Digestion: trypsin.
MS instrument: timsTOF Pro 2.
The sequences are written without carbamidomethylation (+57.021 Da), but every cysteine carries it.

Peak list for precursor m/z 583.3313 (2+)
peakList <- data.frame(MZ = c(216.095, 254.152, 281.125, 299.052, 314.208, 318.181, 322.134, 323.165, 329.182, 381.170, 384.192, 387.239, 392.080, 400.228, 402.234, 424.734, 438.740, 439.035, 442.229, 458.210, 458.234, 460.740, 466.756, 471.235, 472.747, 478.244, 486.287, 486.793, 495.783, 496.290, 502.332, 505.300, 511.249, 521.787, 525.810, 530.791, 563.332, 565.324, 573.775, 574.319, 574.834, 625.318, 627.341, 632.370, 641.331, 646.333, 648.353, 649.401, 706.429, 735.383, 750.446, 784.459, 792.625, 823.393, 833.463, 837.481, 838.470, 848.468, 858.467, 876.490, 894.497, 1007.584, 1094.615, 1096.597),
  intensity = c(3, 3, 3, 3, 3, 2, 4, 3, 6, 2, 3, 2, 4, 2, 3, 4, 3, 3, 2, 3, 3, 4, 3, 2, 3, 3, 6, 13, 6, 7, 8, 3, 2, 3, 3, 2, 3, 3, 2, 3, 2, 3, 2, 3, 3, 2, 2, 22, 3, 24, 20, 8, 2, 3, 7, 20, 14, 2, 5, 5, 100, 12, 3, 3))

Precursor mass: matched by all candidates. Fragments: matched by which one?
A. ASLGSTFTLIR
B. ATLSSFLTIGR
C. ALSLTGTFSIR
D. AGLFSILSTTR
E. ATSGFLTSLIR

ASLGSTFTLIR, option A.

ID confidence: 99%
Marked peaks: 502.332 y4, 649.401 y5, 750.446 y6, 837.481 y7, 894.497 y8, 1007.584 y9, 1094.615 y10, 329.182 b4, 632.370 y5-NH3, 876.490 y8-H2O, 495.783 y9-NH3^2+, 254.152 b3-H2O, 574.319 precursor-H2O^2+